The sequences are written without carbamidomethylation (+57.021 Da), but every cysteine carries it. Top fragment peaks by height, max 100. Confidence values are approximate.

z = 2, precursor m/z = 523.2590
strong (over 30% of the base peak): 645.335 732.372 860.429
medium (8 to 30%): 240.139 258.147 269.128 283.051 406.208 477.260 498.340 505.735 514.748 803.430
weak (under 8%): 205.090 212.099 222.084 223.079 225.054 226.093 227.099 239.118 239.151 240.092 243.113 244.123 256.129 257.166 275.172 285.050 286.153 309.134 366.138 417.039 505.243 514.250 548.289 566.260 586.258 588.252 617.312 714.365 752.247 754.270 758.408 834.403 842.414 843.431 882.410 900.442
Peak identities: 275.172 y2 | 406.208 y3 | 548.289 y5 | 645.335 y6 | 732.372 y7 | 860.429 y9 | 243.113 b3 | 258.147 y2-NH3 | 714.365 y7-H2O | 842.414 y9-H2O | 514.250 precursor-H2O^2 | 514.748 precursor-NH3^2 | 256.129 internal-ASP
What it could be: {"GQGASPAAMQK": "firm, 99%"}
Share of listed intensity explained: 59% | Bond coverage: 7 of 10 | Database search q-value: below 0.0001 | Stretches of unproven order: G1-Q2, Q10-K11

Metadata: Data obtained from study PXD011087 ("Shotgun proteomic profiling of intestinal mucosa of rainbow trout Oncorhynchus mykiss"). Sample origin: Oncorhynchus mykiss. Conditions of this sample: material: posterior intestinal mucosa; treatment: mock exposure (sterile tryptic soya broth); time: 3 days post exposure; extract: FASP tryptic digest. The peptides come from proteins digested with trypsin. Recorded on TripleTOF 5600.